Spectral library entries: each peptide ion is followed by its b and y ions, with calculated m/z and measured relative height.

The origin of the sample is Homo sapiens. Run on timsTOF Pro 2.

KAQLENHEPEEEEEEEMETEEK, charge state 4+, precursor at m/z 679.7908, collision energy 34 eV
405.20  54 <y3> | 411.22  76 <b7 2+> | 475.74  59 <b8 2+> | 506.25  72 <y4> | 570.32  43 <b5> |
588.79  39 <b10 2+> | 635.29  46 <y5> | 653.31  63 <b11 2+> | 717.83  50 <b12 2+> | 766.33  30 <y6> |
782.35  40 <b13 2+> | 821.43  51 <b7> | 846.87  44 <b14 2+> | 895.37  100 <y7> | 911.39  33 <b15 2+> |
950.47  23 <b8> | 975.91  27 <b16 2+> | 1024.41  10 <y8> | 1176.56  45 <b10>

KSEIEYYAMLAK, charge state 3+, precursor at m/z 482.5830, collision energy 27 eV
218.15  24 <y2> | 331.23  26 <y3> | 345.18  41 <b3> | 457.22  22 <b7 2+> | 458.26  20 <b4> |
462.27  52 <y4> | 533.31  100 <y5> | 551.29  10 <y9 2+> | 587.30  93 <b5> | 696.37  77 <y6> |
750.37  79 <b6> | 859.44  37 <y7> | 913.43  11 <b7> | 984.47  15 <b8> | 988.48  13 <y8>

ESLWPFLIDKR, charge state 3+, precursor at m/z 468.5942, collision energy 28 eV
303.21  44 <y2> | 396.24  44 <y6 2+> | 418.24  35 <y3> | 444.77  44 <y7 2+> | 531.32  70 <y4> |
537.81  45 <y8 2+> | 613.30  22 <b5> | 644.41  100 <y5> | 791.48  23 <y6> | 888.53  13 <y7> |
1074.61  19 <y8>

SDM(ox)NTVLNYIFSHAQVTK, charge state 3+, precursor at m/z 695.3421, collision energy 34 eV
248.16  26 <y2> | 347.23  40 <y3> | 350.10  39 <b3> | 459.25  43 <y8 2+> | 464.14  24 <b4> |
475.29  55 <y4> | 515.79  35 <y9 2+> | 546.32  29 <y5> | 565.19  36 <b5> | 597.32  38 <y10 2+> |
654.34  43 <y11 2+> | 664.26  32 <b6> | 683.38  62 <y6> | 710.88  100 <y12 2+> | 760.42  56 <y13 2+> |
770.42  72 <y7> | 777.34  22 <b7> | 810.94  88 <y14 2+> | 867.96  35 <y15 2+> | 891.39  24 <b8> |
917.48  87 <y8> | 941.48  25 <y16 2+> | 1030.57  21 <y9> | 1054.45  10 <b9> | 1193.63  20 <y10> |
1307.67  17 <y11> | 1420.76  17 <y12>

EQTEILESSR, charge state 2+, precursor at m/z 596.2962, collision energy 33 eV
262.15  100 <y2> | 349.18  49 <y3> | 478.23  52 <y4> | 488.20  72 <b4> | 591.31  51 <y5> |
601.28  27 <b5> | 704.39  81 <y6> | 833.44  74 <y7> | 930.44  34 <b8> | 934.48  37 <y8> |
1062.54  42 <y9>

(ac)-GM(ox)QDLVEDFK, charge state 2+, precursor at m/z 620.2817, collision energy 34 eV
247.07  60 <b2> | 294.18  46 <y2> | 375.13  54 <b3> | 409.21  55 <y3> | 490.16  76 <b4> |
538.25  100 <y4> | 603.24  41 <b5> | 637.32  57 <y5> | 750.40  66 <y6> | 865.43  65 <y7> |
993.49  44 <y8>

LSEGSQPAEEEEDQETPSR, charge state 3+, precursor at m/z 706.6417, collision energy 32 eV
359.20  61 <y3> | 460.25  100 <y4> | 545.74  58 <y9 2+> | 589.29  100 <y5> | 602.28  42 <b6> |
758.82  96 <y13 2+> | 770.37  20 <b8> | 832.38  54 <y7> | 959.40  47 <y17 2+> | 961.42  37 <y8> |
1028.45  64 <b10> | 1157.50  30 <b11> | 1219.51  53 <y10>

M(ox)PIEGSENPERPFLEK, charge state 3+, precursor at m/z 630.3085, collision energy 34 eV
276.16  47 <y2> | 358.18  46 <b3> | 395.23  39 <y6 2+> | 487.22  46 <b4> | 508.28  58 <y8 2+> |
536.31  58 <y4> | 628.78  44 <b11 2+> | 629.82  55 <y10 2+> | 631.28  4 <b6> | 633.36  54 <y5> |
673.34  88 <y11 2+> | 677.31  51 <b12 2+> | 701.85  100 <y12 2+> | 750.84  62 <b13 2+> | 760.32  27 <b7> |
766.37  51 <y13 2+> | 822.92  60 <y14 2+> | 871.44  46 <y15 2+> | 871.91  56 <b15 2+> | 874.36  30 <b8> |
918.50  28 <y7> | 1015.56  22 <y8> | 1256.56  38 <b11>